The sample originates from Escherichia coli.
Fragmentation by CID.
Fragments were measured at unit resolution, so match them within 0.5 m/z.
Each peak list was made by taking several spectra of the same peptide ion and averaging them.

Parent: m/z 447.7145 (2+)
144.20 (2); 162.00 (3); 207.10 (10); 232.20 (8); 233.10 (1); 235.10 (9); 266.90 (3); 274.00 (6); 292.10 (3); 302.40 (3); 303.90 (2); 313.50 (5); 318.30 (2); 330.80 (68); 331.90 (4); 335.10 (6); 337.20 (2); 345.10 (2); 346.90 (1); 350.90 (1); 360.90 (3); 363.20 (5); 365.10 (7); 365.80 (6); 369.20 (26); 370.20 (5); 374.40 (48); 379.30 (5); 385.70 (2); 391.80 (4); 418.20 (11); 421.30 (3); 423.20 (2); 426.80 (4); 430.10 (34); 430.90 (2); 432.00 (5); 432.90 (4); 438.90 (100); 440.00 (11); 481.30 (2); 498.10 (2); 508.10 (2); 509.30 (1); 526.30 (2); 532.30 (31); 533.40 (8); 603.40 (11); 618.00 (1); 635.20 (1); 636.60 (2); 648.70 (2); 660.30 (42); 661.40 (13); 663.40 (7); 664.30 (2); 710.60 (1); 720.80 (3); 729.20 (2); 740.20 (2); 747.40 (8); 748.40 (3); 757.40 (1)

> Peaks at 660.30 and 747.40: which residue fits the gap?
Between the peaks lies a gap of 87.10, matching serine (S), for which the residue mass is 87.03.

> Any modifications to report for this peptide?
No modification to report.

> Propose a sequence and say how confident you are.
FSGAYHGR
Estimated probability: 0.99
Also possible: none close

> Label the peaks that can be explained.
a2 = 207.10 | y2 = 232.20 | b2 = 235.10 | b3 = 292.10 | y6++ = 330.80 | b4 = 363.20 | y3 = 369.20 | y3 M+1 = 370.20 | y7++ = 374.40 | precursor-H2O++ = 438.90 | b5 = 526.30 | y4 = 532.30 | y4 M+1 = 533.40 | y5 = 603.40 | y6 = 660.30 | y6 M+1 = 661.40 | b6 = 663.40 | b6 M+1 = 664.30 | y7 = 747.40 | y7 M+1 = 748.40